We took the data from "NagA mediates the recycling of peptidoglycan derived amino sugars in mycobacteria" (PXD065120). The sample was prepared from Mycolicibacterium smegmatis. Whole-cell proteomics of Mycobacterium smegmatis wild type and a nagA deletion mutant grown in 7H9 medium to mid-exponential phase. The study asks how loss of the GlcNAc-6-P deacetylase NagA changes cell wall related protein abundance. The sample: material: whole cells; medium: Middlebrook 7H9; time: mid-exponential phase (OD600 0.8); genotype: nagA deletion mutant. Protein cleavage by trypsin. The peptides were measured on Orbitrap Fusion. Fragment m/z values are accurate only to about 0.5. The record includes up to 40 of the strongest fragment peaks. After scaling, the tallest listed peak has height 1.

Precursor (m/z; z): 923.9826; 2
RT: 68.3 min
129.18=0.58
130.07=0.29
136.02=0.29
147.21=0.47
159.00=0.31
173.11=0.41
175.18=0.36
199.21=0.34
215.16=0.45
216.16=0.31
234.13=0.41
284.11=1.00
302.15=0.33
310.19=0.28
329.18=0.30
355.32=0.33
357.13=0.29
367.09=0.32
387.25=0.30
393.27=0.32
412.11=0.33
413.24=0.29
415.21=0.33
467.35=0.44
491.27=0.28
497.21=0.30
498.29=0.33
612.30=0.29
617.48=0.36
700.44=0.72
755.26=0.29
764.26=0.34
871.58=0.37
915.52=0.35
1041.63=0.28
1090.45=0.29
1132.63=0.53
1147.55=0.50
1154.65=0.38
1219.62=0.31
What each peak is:
- y1, 147.21
- y2, 234.13
- y11, 1090.45
- y12, 1147.55
- b3, 302.15
- b4, 415.21
- y1-H2O, 129.18
- b3-H2O, 284.11
- b5-H2O, 498.29
- b6-NH3, 612.30
- a4, 387.25
- y7 or b7, 700.44
Rank 1: STLLTLAGGDAM(+15.99)PNAAISK - 90%
Modifications: oxidation on M12
Molecular formula: C78H135N21O28S
Error: +0.0 ppm
Matched intensity: 37%
Backbone bonds with an ion: 6 of 18
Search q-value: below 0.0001
From protein: Acyl-CoA dehydrogenase FadE6 (fadE6, I7FDS5)
Observed mass: 1845.951 Da
Residues the ladder does not order: S1-L3, T5-A7, G9-I17